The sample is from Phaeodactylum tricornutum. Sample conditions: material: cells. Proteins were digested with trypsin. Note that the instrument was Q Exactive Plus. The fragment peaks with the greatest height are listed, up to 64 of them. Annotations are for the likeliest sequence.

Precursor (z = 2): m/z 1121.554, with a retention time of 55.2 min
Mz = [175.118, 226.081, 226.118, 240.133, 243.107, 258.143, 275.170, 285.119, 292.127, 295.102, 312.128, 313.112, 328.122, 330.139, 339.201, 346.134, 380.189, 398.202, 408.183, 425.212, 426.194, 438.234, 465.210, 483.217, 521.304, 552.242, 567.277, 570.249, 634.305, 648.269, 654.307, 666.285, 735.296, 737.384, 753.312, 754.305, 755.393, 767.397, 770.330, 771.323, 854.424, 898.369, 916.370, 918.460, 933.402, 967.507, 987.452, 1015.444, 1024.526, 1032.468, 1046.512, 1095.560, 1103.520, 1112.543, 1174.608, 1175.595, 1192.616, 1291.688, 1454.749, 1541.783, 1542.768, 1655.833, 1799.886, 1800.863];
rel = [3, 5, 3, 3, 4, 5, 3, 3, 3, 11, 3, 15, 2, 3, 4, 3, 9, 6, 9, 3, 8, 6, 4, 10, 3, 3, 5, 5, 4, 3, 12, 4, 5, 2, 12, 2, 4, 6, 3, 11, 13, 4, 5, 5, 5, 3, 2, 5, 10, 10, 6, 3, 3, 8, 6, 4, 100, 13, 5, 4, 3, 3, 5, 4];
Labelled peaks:
275.17,y2
438.23,y3
567.28,y4
654.31,y5
767.40,y6
854.42,y7
967.51,y8
1024.53,y9
1095.56,y10
1192.62,y11
1291.69,y12
1454.75,y13
1541.78,y14
1655.83,y15
1799.89,y17
243.11,b2
330.14,b3
258.14,y2-NH3
1174.61,y11-H2O
1175.60,y11-NH3
226.08,b2-NH3
312.13,b3-H2O
313.11,b3-NH3
425.21,b4-H2O
426.19,b4-NH3
483.22,b5-NH3
570.25,b6-NH3
771.32,b8-NH3
933.40,b9-H2O
1032.47,b10-H2O
1112.54,p-H2O 2+
226.12,int. PAG
292.13,int. YQ
339.20,int. PAGL
346.13,int. GSNS
Hits:
1) [Carbamidomethyl]-QGSIGSNSYVPAGLSLSEYQK, 60%
2) something else, 40%
Observed mass: 2241.093 Da